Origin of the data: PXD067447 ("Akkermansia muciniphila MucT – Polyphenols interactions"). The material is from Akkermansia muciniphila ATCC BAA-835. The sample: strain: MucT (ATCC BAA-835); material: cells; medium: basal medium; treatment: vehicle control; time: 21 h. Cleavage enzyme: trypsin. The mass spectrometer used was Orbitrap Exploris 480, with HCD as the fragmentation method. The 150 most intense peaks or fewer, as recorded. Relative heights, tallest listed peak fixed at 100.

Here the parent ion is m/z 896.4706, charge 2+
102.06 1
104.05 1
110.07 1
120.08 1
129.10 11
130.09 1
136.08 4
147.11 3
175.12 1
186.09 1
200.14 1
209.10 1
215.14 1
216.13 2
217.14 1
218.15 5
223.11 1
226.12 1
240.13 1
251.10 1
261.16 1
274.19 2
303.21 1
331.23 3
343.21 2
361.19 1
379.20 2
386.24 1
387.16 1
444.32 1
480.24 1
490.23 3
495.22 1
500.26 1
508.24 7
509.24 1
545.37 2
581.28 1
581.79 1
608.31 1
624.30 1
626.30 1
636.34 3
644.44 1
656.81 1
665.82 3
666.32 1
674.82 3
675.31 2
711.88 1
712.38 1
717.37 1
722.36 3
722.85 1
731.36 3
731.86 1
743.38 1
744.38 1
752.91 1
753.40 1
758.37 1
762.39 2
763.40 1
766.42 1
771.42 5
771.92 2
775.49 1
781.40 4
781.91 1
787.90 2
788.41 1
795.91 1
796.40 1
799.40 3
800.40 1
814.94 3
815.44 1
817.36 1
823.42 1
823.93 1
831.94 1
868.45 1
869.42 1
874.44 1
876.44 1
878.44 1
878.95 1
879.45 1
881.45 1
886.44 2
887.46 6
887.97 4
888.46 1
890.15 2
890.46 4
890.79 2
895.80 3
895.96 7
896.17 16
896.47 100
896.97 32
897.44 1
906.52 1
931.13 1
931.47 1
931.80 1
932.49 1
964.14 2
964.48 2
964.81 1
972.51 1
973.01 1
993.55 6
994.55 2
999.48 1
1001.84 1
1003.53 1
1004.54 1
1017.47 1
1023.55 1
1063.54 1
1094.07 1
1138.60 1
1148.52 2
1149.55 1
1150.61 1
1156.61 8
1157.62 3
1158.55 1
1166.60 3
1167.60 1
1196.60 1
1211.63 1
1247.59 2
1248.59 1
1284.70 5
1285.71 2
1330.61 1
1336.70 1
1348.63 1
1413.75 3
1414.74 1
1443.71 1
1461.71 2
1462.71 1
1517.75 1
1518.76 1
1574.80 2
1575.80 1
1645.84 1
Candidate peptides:
1. YSKEKYSMMVTLLAK (99%)
Modifications: none
Chemical formula: C81H134N18O23S2
Monoisotopic mass: 1790.9311 Da
Explained intensity: 72%
Cleavages seen: 14 of 14
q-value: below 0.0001
Protein match: Uncharacterized protein (Amuc_0126, B2ULS6)
Stretches of unproven order: none
Ion assignments: y1 at 147.11; y2 at 218.15; y3 at 331.23; y4 at 444.32; y5 at 545.37; y6 at 644.44; y8 at 906.52; y9 at 993.55; y10 at 1156.61; y11 at 1284.70; y12 at 1413.75; y13 2+ at 771.42; y14 2+ at 814.94; b2 at 251.10; b3 at 379.20; b4 at 508.24; b5 at 636.34; b6 at 799.40; b7 at 886.44; b8 at 1017.47; b9 at 1148.52; b10 at 1247.59; b10 2+ at 624.30; b11 at 1348.63; b11 2+ at 674.82; b12 at 1461.71; b12 2+ at 731.36; b13 at 1574.80; b13 2+ at 787.90; b14 at 1645.84; b14 2+ at 823.42; y1-H2O at 129.10; y1-NH3 at 130.09; y2-H2O at 200.14; y10-H2O at 1138.60; b3-H2O at 361.19; b4-H2O at 490.23; b11-H2O at 1330.61; b11-H2O 2+ at 665.82; b12-H2O at 1443.71; b12-H2O 2+ at 722.36; a2 at 223.11; a4 at 480.24; precursor-H2O 2+ at 887.46; precursor 2+ at 896.47; int TL at 215.14; int SK at 216.13; int KEK at 386.24; imm. E at 102.06; imm. M at 104.05; imm. Y at 136.08; b4 isotope at 509.24; b11-H2O 2+ isotope at 666.32; b11 2+ isotope at 675.31; b12-H2O 2+ isotope at 722.85; b12 2+ isotope at 731.86; y13 2+ isotope at 771.92; b13 2+ isotope at 788.41; b6 isotope at 800.40; y14 2+ isotope at 815.44; precursor-H2O 2+ isotope at 887.97; precursor 2+ isotope at 896.97; y9 isotope at 994.55; y10 isotope at 1157.62; b10 isotope at 1248.59; y11 isotope at 1285.71; b12 isotope at 1462.71; b13 isotope at 1575.80